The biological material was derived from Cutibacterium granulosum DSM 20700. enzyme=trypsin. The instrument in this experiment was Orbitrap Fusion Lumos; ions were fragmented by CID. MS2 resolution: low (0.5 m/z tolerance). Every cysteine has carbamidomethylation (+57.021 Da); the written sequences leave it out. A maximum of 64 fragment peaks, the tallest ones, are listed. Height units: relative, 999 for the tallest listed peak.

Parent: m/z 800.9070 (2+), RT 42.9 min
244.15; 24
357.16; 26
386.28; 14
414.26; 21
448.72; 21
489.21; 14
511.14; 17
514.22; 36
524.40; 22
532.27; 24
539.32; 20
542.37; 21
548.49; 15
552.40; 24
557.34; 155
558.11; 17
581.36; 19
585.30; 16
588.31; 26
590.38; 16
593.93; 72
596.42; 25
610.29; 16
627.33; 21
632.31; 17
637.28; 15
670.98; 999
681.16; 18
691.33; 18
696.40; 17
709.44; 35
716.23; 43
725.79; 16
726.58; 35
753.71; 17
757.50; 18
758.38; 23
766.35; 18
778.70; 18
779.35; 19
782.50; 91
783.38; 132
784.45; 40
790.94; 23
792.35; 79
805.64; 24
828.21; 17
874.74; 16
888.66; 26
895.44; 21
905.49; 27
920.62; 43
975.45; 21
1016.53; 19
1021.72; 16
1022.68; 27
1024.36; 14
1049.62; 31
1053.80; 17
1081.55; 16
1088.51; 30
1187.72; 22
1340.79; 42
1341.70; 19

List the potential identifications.
FIPGHEDEMIATIK - confident

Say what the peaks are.
a5 524.40 | b5 552.40 | y10^2 593.93 | y12^2 670.98 | y7 805.64 | y8 920.62 | y9 1049.62 | y12 1340.79

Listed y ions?
y7, y8, y9, y10 and y12.

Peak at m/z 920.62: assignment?
For m/z 920.62, the assignment is y8: the last 8 residues (DEMIATIK), charge 1+.

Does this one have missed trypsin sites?
No.

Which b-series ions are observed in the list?
b5.